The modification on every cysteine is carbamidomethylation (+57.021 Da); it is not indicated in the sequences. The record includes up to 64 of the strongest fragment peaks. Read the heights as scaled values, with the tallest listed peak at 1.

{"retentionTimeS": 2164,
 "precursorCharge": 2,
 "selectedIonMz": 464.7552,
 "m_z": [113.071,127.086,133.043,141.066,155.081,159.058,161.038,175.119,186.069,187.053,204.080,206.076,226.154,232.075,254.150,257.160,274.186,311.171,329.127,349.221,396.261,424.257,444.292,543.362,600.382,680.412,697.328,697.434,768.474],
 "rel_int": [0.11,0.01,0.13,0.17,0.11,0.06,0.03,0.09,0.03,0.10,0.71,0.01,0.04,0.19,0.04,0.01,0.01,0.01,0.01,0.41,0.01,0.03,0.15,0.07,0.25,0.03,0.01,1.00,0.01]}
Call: CAPGVGLVR [very high, 99%]
Matched intensity: 85% | Cleavages seen: 7 of 8 | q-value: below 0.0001 | Protein: CCN family member 1 (CCN1, O00622) | Location: 39-47 | Measured neutral mass: 927.496 Da | Residues the ladder does not order: G6-L7
Explained peaks:
| m/z | ion |
|---|---|
| 175.119 | y1 |
| 274.186 | y2 |
| 444.292 | y4 |
| 543.362 | y5 |
| 600.382 | y6 |
| 697.434 | y7 |
| 349.221 | y7(2+) |
| 768.474 | y8 |
| 232.075 | b2 |
| 329.127 | b3 |
| 257.160 | y2-17 |
| 680.412 | y7-17 |
| 133.043 | a1 |
| 204.080 | a2 |
| 127.086 | int(PG-28) |
| 155.081 | int(PG) |
| 254.150 | int(PGV) |
| 311.171 | int(PGVG) |
| 424.257 | int(PGVGL) |

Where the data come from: Organism(s): Homo sapiens. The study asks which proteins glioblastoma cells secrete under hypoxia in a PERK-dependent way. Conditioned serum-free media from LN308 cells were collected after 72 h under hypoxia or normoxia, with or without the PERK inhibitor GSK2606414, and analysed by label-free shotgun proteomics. Sample details: strain: LN308 glioblastoma cell line; material: conditioned medium (secretome); medium: serum-free DMEM; extract: ethanol-precipitated proteins, tryptic digest. The protease used was trypsin. Fragmentation was carried out by HCD, with Q Exactive as the instrument.